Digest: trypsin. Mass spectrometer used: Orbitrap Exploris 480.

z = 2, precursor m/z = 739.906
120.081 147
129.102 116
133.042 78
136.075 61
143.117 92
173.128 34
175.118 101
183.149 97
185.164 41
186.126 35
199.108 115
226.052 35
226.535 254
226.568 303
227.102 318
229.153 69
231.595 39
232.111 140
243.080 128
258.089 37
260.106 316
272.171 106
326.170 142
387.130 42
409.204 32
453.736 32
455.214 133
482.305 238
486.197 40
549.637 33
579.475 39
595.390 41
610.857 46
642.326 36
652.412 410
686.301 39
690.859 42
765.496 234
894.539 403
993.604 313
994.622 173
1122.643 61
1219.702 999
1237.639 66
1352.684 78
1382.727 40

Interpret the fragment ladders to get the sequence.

For the precursor at m/z 739.906 in charge state 2+, the neutral mass is 1477.797 Da.

With water plus a proton (19.018) as the starting point, the y ladder from the C-terminus reads:
y1 175.118: +156.100 = R
y2 272.171: +97.053 = P
y4 482.305: +210.134 = a gap consistent with L/I + P
y5 595.390: +113.085 = L/I
y6 652.412: +57.022 = G
y7 765.496: +113.084 = L/I
y8 894.539: +129.043 = E
y9 993.604: +99.065 = V
y10 1122.643: +129.039 = E
y11 1219.702: +97.059 = P
MH+ exceeds the last y ion by 259.10, corresponding to a gap consistent with C(+57.02) + V, or M + Q

Reading from the N-terminal end, the b series starts at a proton (1.007):
b2 260.106: +259.099 = a gap consistent with C(+57.02) + V, or M + Q
b4 486.197: +226.091 = a gap consistent with E + P

Together the steps give {259.099}PEVELGL{210.134}PR, with each open stretch written as its mass. L is written for L/I.

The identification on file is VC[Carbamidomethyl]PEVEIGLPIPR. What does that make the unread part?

- VC[Carbamidomethyl]: calculated 259.099, observed 259.099
- PI: calculated 210.137, observed 210.134
Total: 1477.796 Da calculated, 1477.797 Da from the precursor.

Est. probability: 0.99
Assigned peaks: 133.042 immonium C(cam), 175.118 y1, 199.108 PE-CO internal, 227.102 PE internal, 232.111 a2, 258.089 C[Carbamidomethyl]P internal, 260.106 b2, 272.171 y2, 326.170 PEV internal, 387.130 C[Carbamidomethyl]PE internal, 455.214 PEVE internal, 482.305 y4, 486.197 b4, 595.390 y5, 652.412 y6, 765.496 y7, 894.539 y8, 993.604 y9, 1122.643 y10, 1219.702 y11